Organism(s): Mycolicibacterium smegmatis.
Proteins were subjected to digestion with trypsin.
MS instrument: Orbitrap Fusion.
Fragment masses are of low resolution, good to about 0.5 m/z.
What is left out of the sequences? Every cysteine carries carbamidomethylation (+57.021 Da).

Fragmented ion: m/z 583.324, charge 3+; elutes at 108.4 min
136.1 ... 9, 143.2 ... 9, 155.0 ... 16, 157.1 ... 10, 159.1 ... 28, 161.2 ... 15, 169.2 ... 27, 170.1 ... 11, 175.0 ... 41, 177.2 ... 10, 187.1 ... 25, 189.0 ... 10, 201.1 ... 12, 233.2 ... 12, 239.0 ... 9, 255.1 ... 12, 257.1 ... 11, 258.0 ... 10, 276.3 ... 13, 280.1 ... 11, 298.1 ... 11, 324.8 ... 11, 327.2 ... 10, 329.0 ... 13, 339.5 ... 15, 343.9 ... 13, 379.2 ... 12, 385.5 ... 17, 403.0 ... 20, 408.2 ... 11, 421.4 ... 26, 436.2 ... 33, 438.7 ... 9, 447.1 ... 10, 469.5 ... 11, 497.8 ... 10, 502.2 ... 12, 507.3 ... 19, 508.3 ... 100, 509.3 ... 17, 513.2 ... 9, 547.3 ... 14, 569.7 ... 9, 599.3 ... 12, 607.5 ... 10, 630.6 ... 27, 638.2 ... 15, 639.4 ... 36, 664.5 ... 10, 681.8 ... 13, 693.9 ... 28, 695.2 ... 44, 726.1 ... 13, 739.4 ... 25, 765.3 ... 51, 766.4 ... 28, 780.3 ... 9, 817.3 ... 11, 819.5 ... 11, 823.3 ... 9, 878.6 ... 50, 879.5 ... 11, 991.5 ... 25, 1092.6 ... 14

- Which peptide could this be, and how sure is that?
  - GMLTGPVTILAWSFVR - 99%

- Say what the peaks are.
  508.3: y4
765.3: y6
878.6: y7
175.0: y1
436.2: b9²⁺
159.1: imm W
766.4: y6 iso1
991.5: y8
739.4: b8-H2O
509.3: y4 iso1
1092.6: y9
379.2: b8²⁺
257.1: y2-NH3
879.5: y7 iso1
664.5: b13²⁺ or y12-H2O²⁺
189.0: b2
780.3: y14²⁺

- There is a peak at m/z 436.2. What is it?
  The identity of the m/z 436.2 peak is b9²⁺: the first 9 residues (GMLTGPVTI), charge 2+.

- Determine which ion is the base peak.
  m/z 508.3 corresponds to y4, i.e. the last 4 residues (SFVR), charge 1+.

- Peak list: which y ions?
  y1, y4, y6, y7, y8, y9 and y14.